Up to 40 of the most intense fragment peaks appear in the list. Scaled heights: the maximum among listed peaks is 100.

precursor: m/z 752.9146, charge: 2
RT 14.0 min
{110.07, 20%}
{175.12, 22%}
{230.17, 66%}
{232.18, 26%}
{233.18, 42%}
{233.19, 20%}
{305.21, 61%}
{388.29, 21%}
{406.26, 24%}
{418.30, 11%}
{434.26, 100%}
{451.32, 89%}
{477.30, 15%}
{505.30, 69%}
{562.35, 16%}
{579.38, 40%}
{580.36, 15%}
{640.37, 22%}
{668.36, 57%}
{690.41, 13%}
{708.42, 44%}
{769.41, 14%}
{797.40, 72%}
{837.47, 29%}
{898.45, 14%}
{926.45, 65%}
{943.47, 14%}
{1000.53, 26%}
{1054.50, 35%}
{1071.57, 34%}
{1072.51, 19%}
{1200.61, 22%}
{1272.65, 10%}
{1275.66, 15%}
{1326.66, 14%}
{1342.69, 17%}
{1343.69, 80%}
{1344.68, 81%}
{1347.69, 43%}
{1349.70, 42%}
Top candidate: [+304.2071]-EAYEEQK[+304.2071]
Estimated confidence: 99%
Molecular formula: C54[13C]14H107N11[15N]4O22 | Calculated mass: 1503.8066 Da | Error: +5.3 ppm | Intensity explained: 58% | Backbone bonds with an ion: 6 of 6 | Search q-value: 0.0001 | Protein: ATP-binding cassette sub-family C member 9 (Abcc9, P70170) | Residues: 266-272 | Organism: Mus musculus | Neutral mass: 1503.815 Da
Annotation:
b(1) 434.26
y(1) 451.32
b(4) 797.40
b(2) 505.30
b(5) 926.45
cleaved tag 305.21
b(3) 668.36
y(3) 708.42
y(2) 579.38
b(6) 1054.50
y(6) 1071.57
y(4) 837.47
y(5) 1000.53
a(1) 406.26
a(3) 640.37
y(2)-NH3 562.35
a(2) 477.30
a(4) 769.41
a(5) 898.45
y(3)-H2O 690.41

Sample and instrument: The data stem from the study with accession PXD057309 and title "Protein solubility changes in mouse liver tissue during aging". In terms of species, the sample is from Mus musculus. The study examines how protein solubility changes in mouse liver with age, profiling soluble and insoluble (insolubilome) protein fractions. Liver tissue fractions from mice of different ages were TMT 18-plex labelled, pooled and fractionated, so each run holds all conditions. Liver fractions run on short gels, in-gel trypsin digestion, TMT 18-plex labelling, pooled, basic pH reverse-phase offline fractionation, nano C18 acidic LC-MS/MS (90 min) in data-dependent HCD mode. Recorded for this sample: run type: fraction series; material: liver; fraction: 15. The protein sample was treated with trypsin for digestion. Acquisition details: instrument Orbitrap Exploris 480, fragmentation HCD.